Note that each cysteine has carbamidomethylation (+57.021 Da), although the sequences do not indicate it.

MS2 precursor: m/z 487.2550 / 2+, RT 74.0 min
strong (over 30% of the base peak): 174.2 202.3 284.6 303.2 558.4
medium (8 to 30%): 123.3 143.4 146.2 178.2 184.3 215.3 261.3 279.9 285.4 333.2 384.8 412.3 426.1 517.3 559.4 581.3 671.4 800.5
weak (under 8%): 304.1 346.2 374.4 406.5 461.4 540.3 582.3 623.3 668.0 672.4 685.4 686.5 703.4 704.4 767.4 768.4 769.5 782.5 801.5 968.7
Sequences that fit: {"[Acetyl]-MEIPSLNK": "very strong"}
Modified residues: acetylation on the N-terminus | Calculated mass: 972.4950 Da | Matched intensity: 51% | Bonds covered: 6 of 7 | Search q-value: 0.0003 | Residues the ladder does not order: N7-K8
Assignments: 261.3 [y2+]; 374.4 [y3+]; 461.4 [y4+]; 558.4 [y5+]; 279.9 [y5++]; 671.4 [y6+]; 800.5 [y7+]; 174.2 [b1+]; 303.2 [b2+]; 540.3 [y5-H2O+]; 782.5 [y7-H2O+]; 146.2 [a1+]; 685.4 [a6+]; 559.4 [y5+ 13C]; 672.4 [y6+ 13C]; 801.5 [y7+ 13C]

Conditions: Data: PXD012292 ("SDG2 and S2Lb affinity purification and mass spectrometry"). Organism: Arabidopsis thaliana. Protease used: trypsin. The mass spectrometer was Orbitrap Fusion. Fragment tolerance: 0.5 m/z.